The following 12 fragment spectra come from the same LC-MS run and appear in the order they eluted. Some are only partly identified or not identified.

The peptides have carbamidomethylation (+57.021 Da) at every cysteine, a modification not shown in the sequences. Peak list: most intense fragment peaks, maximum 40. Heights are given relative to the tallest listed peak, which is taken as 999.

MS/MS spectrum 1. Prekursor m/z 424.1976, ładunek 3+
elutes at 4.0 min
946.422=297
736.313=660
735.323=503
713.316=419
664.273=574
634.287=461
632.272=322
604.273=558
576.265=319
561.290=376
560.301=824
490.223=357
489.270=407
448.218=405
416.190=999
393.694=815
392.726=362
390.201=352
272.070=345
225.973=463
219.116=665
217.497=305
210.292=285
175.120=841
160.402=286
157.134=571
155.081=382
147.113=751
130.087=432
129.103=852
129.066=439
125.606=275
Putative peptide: no peptide assigned

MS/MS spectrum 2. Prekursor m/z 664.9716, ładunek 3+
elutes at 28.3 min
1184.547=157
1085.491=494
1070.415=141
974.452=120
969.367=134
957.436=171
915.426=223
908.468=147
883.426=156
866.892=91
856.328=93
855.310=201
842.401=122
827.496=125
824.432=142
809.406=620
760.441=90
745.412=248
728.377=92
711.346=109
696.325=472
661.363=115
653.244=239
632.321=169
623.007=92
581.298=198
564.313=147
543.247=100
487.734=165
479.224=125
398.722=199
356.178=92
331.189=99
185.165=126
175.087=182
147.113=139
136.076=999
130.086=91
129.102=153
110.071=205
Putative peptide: unassigned
Seems to contain ions of: LVDHVYDDQVIDSM(+15.99)TVK, charge 3, m/z 664.99; its peaks: y1 147.113, b5 564.313, y5 581.298, y6 696.325, y7 809.406, b7 842.401, b8 957.436, b9 1085.491

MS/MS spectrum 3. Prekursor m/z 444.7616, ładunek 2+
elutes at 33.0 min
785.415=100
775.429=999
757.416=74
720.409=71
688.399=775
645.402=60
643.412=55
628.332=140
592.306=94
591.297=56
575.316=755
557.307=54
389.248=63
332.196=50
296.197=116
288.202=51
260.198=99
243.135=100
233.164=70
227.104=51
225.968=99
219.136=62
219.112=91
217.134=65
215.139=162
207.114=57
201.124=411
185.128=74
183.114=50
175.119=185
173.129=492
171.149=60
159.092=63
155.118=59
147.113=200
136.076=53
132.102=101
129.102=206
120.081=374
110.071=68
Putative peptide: LSLEGTLR (0.95)
Bond coverage: 6 of 7 | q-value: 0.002
What each peak is:
173.129: a2
175.119: y1
183.114: b2-H2O
201.124: b2
215.139: int. TL
243.135: int. LE
288.202: y2
296.197: b3-H2O
389.248: y3
557.307: y5-H2O
575.316: y5
688.399: y6
757.416: y7-H2O
775.429: y7

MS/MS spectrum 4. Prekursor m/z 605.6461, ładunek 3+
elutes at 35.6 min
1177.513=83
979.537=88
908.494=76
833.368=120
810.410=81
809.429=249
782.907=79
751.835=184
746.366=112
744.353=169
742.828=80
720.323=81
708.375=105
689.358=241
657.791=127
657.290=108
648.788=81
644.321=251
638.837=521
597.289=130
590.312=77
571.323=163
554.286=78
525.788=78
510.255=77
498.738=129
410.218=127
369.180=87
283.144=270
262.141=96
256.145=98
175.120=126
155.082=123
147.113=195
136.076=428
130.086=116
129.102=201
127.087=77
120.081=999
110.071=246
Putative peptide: no reliable match

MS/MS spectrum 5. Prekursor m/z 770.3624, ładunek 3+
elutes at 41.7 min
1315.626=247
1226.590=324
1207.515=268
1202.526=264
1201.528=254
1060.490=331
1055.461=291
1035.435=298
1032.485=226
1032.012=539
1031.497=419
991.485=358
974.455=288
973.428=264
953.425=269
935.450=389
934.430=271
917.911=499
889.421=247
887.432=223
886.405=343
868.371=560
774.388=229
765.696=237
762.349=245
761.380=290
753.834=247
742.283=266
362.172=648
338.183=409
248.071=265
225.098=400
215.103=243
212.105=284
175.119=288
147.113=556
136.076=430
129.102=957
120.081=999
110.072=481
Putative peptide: none found

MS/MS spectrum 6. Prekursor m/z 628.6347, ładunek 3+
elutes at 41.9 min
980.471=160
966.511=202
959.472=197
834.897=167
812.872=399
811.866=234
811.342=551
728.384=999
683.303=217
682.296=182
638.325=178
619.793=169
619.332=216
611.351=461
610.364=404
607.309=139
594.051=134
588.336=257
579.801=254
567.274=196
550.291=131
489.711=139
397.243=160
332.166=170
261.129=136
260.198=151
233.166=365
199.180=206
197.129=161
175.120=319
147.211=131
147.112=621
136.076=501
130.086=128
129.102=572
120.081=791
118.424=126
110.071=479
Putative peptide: not identified

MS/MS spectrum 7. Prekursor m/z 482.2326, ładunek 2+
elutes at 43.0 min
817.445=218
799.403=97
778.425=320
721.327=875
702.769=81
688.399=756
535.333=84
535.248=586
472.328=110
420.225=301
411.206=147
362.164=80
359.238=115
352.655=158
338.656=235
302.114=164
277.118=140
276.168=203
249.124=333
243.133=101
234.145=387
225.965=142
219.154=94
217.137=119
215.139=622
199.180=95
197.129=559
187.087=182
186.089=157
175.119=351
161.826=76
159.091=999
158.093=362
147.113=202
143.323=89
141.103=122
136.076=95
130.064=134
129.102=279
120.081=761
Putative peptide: ELWDWSK (0.90)
Bond coverage: 5 of 6 | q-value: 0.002
What each peak is:
129.102: y1-H2O
147.113: y1
159.091: imm(W)
215.139: a2
234.145: y2
243.133: b2
302.114: int. WD
352.655: y5-NH3^2
411.206: b3-H2O
420.225: y3
535.248: y4
721.327: y5

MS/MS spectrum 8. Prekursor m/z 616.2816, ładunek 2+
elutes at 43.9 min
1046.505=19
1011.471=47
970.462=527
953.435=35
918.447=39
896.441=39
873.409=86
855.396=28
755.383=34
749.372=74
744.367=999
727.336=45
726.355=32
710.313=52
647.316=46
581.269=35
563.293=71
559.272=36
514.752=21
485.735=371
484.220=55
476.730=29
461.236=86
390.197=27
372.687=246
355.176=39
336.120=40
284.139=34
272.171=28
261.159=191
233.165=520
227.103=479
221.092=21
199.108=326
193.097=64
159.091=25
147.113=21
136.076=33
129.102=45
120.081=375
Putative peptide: none found

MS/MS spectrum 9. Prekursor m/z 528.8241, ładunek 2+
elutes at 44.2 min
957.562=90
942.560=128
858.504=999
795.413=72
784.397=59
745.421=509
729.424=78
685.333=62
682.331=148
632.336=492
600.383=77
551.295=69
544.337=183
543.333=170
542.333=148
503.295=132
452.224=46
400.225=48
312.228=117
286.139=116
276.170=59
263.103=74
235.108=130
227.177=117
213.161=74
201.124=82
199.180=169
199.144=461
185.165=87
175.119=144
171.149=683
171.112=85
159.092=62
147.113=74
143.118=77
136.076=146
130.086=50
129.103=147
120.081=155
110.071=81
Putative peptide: VVLLENLTR (0.99)
Bond coverage: 6 of 8 | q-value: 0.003 | Protein: Putative cullin-9 (SMAX5B_021171, A0A2U9CDS5)
What each peak is:
171.149: a2
175.119: y1
185.165: int. VL-CO
199.144: b2
199.180: int. LL-CO
213.161: int. VL
227.177: int. LL
276.170: y2
312.228: b3
503.295: y4
632.336: y5
745.421: y6
858.504: y7

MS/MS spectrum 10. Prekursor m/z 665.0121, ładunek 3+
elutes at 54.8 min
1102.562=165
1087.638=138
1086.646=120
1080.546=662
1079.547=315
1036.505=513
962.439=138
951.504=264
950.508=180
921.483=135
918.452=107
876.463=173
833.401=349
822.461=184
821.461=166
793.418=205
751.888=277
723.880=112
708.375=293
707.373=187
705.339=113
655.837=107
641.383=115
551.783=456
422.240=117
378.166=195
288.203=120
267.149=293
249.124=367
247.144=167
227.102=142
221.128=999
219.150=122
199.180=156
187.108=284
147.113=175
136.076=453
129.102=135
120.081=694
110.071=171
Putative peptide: DVYLGPVQDDHIPFLHK (0.60); alternatively none of these (0.40)
What each peak is:
110.071: imm(H)
120.081: imm(F)
129.102: y1-H2O
136.076: imm(Y)
147.113: y1
187.108: a2
267.149: y2-NH3
378.166: b3
641.383: y5
751.888: y13^2
Probable co-eluting peptide: VFILGEGSDLEGAENLSDK, charge 3, m/z 665.00; its peaks: b2 247.144, y6 705.339, y8 833.401, b9 918.452, y9 962.439

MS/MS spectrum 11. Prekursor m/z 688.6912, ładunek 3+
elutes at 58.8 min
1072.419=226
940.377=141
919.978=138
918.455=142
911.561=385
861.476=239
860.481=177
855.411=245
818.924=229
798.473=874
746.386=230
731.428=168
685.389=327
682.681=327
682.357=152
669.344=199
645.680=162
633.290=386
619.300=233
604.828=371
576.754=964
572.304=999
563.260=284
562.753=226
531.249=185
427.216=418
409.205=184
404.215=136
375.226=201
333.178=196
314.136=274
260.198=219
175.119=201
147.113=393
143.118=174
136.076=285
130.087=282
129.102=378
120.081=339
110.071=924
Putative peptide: unassigned

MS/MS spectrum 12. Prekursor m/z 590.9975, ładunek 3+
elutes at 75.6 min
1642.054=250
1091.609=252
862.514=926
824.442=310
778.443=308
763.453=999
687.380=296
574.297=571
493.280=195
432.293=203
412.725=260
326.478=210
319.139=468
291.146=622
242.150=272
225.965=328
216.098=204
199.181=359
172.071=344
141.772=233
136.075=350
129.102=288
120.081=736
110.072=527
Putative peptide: none found

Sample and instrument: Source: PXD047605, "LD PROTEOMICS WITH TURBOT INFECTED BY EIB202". Species: Scophthalmus maximus. Conditions of this sample: material: liver lipid droplets; time: 48 hours post-injection; treatment: PBS injection (control). Proteins were proteolysed with trypsin. The instrument in this experiment was Q Exactive HF; ions were fragmented by HCD.